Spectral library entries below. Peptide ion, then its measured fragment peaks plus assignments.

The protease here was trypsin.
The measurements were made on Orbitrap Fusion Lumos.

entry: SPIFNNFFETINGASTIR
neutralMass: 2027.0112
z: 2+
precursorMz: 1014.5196
mass_to_charge: [157.096,157.135,159.092,169.098,170.218,175.119,183.150,185.092,185.129,201.124,204.086,211.145,262.121,280.167,288.203,298.177,298.213,373.220,376.160,379.431,417.250,436.888,445.246,506.200,604.350,656.313,718.388,793.433,831.458,932.513,1043.562,1061.562,1062.552,1087.642,1109.573,1191.610,1208.624,1355.685,1469.743,1470.726,1583.789,1584.788,1730.860,1731.838]
ab: [23,13,15,11,10,31,30,37,33,14,18,26,15,26,15,41,26,16,18,14,13,12,18,13,19,16,32,100,24,58,19,50,29,13,14,17,93,41,26,34,36,51,37,36]
label: ["a2",null,null,null,null,"y1","int PI-28","b2",null,null,null,"int PI","int FN","b3-18","y2","b3",null,null,"int FNN",null,"a4",null,"b4",null,"y6","b6-17","y7",null,"y8","y9","y10-18","y10",null,null,null,"y11-17","y11","y12","y13",null,"y14","y14 iso1","y15",null]
P(correct): 0.99

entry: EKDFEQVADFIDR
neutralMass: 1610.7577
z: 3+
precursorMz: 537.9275
mass_to_charge: [136.076,143.118,147.113,159.092,169.134,171.113,175.119,185.165,187.144,197.129,199.180,201.124,204.135,215.139,217.135,226.119,229.119,233.130,235.109,240.135,243.135,244.094,245.130,246.182,263.104,285.135,290.146,294.182,329.185,336.205,403.233,406.755,425.211,456.268,466.195,489.283,502.229,550.301,587.351,613.257,616.376,620.323,631.280,647.350,648.307,665.327,685.333,686.417,719.390,736.365,742.316,759.337,760.330,762.447,769.453,777.341,812.498,814.478,832.403,833.486,835.431,861.521,947.502,979.470]
ab: [40,11,32,10,20,13,68,17,37,15,21,31,10,32,61,18,19,11,31,13,10,22,32,11,15,14,13,16,10,14,32,13,12,16,18,15,19,76,16,11,20,22,15,12,16,86,19,20,39,100,12,14,13,14,13,27,14,16,54,15,20,25,19,31]
label: [null,null,null,null,null,null,"y1",null,null,null,null,null,null,null,null,null,null,null,null,"b2-18",null,null,null,null,null,null,"y2",null,null,null,"y3",null,null,null,null,null,"b4-18","y4",null,null,null,null,"b5-18",null,"y5-17","y5",null,null,null,"y6",null,"b6-18",null,null,null,"b6",null,null,null,null,"y7",null,null,null]
P(correct): 0.99

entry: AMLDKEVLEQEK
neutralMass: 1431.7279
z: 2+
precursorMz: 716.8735
mass_to_charge: [127.087,129.102,130.086,136.076,147.113,155.081,159.092,169.097,171.114,175.090,175.119,187.072,199.108,201.124,203.086,215.140,226.120,229.118,240.101,240.134,242.150,244.130,244.164,258.108,258.141,258.164,276.157,283.141,316.168,373.178,387.189,446.273,501.777,533.258,561.302,562.307,615.831,646.338,666.320,681.350,688.336,707.865,745.410,787.388,789.442,827.458,856.434,874.456,898.426,912.436,918.476,1002.546,1021.486,1029.496,1044.534,1046.510,1047.519,1117.578,1118.550,1147.567,1161.549,1162.539,1230.641,1233.583]
ab: [42,100,23,35,46,13,15,11,17,58,31,11,16,20,53,14,16,16,12,14,14,22,13,22,12,11,11,25,10,10,12,14,10,24,13,17,19,39,13,21,26,15,37,12,15,13,19,54,12,11,21,18,11,11,13,12,19,42,16,34,14,28,26,26]
label: [null,"y1-18","y1-17",null,"y1",null,null,null,null,"a2",null,null,null,"int LD-28","b2",null,null,"int LD",null,null,null,"int DK",null,"int EQ","y2-18",null,"y2",null,"b3",null,"y3-17",null,"y8^2","y4",null,null,"y10^2","y5",null,"y11^2","b6","precursor-18^2","y6","b7",null,null,"y7-18","y7",null,null,null,"y8",null,null,null,null,null,"y9",null,null,null,null,"y10",null]
P(correct): 0.99